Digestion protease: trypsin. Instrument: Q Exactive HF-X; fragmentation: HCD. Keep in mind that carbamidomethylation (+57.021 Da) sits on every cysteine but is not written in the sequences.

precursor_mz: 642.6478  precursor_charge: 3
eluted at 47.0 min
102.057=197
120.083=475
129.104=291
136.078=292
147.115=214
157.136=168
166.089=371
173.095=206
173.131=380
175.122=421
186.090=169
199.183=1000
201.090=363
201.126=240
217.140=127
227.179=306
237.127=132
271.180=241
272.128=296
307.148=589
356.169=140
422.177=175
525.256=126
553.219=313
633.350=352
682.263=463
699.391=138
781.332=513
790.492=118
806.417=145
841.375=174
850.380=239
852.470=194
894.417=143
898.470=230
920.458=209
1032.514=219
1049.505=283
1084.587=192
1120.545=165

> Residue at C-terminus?
The residue is lysine (K).

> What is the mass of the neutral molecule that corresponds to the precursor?
With 1.00728 as the proton mass, (m/z − 1.00728) × 3 = 1924.922 Da.

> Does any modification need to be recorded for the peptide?
Negative.

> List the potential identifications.
LIENDKDGFIVEMDCK
Conf.: almost certain, 99%

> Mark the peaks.
147.115 [y1], 307.148 [y2], 422.177 [y3], 553.219 [y4], 682.263 [y5], 781.332 [y6], 894.417 [y7], 850.380 [y14++], 227.179 [b2], 1032.514 [b9], 129.104 [y1-H2O], 841.375 [y14-H2O++], 199.183 [a2], 102.057 [imm. E], 120.083 [imm. F]

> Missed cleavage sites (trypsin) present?
Yes, 1; the enzyme did not cut after K6.